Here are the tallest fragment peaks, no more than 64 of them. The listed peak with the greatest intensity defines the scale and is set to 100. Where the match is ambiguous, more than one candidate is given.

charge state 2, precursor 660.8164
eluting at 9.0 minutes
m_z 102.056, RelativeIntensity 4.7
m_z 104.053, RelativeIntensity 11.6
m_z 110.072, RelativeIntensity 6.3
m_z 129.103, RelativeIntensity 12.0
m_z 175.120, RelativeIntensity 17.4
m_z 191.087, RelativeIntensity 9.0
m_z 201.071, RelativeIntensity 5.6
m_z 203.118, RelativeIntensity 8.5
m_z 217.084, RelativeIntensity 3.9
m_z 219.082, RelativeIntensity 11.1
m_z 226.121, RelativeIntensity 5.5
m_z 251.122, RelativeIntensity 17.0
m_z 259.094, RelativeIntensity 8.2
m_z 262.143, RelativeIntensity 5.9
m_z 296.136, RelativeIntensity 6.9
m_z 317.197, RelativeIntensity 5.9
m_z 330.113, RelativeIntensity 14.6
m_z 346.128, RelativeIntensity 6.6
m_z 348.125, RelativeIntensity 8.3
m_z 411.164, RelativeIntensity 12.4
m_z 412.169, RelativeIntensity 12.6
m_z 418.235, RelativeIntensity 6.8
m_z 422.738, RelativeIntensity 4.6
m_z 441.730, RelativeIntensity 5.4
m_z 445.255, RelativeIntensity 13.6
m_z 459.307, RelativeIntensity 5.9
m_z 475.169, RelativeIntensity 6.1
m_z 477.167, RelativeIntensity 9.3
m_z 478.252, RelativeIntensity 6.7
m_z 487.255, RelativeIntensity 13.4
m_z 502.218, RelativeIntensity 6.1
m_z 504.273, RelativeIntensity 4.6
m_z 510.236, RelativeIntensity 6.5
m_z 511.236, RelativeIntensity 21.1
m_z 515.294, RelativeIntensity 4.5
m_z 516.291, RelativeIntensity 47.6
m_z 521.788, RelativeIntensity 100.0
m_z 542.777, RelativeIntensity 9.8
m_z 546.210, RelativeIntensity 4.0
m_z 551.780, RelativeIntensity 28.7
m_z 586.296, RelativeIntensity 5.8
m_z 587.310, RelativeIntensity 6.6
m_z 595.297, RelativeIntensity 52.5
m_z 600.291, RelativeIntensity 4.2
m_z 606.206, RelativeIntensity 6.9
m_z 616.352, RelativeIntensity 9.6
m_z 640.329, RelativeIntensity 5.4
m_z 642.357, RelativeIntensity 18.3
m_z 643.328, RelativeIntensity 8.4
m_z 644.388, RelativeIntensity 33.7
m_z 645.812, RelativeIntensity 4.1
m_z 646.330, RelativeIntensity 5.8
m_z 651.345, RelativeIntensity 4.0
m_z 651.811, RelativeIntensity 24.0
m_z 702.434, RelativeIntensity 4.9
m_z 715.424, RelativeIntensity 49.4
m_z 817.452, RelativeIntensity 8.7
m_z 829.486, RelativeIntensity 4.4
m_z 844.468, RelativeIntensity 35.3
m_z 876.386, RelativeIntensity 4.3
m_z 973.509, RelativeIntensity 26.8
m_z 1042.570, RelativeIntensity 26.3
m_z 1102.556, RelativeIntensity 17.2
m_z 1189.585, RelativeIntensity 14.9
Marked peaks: 175.120 is y1, 317.197 is y3, 445.255 is y4, 516.291 is y5, 644.388 is y6, 715.424 is y7, 844.468 is y8, 422.738 is y8^2, 973.509 is y9, 487.255 is y9^2, 1102.556 is y10, 551.780 is y10^2, 1189.585 is y11, 595.297 is y11^2, 219.082 is b2, 348.125 is b3, 477.167 is b4, 606.206 is b5, 876.386 is b8, 478.252 is y9-18^2, 542.777 is y10-18^2, 586.296 is y11-18^2, 201.071 is b2-18, 330.113 is b3-18, 191.087 is a2, 651.811 is parent-18^2, 217.084 is internal SE, 259.094 is internal EE, 346.128 is internal SEE, 475.169 is internal SEEE, 102.056 is Imm-E, 104.053 is Imm-M
Candidates, best first:
#1 MSEEEAKAQAAR (0.99)
Chemical formula: C52H89N17O21S | Matched intensity: 59% | Bond coverage: 10 of 11 | Protein's organism: Nitratidesulfovibrio vulgaris | Measured neutral mass: 1319.618 Da | Residues whose order the peaks leave open: none

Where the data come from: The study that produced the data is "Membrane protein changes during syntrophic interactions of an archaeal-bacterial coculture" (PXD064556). Species listed for the study: Nitratidesulfovibrio vulgaris str. Hildenborough and Methanococcus maripaludis S2. Conditions of this sample: material: whole cells; medium: CCMA medium, anaerobic, 37 °C; time: stationary phase. The proteins were cleaved with trypsin. Tandem mass spectra were obtained on Orbitrap Exploris 480 by means of HCD fragmentation.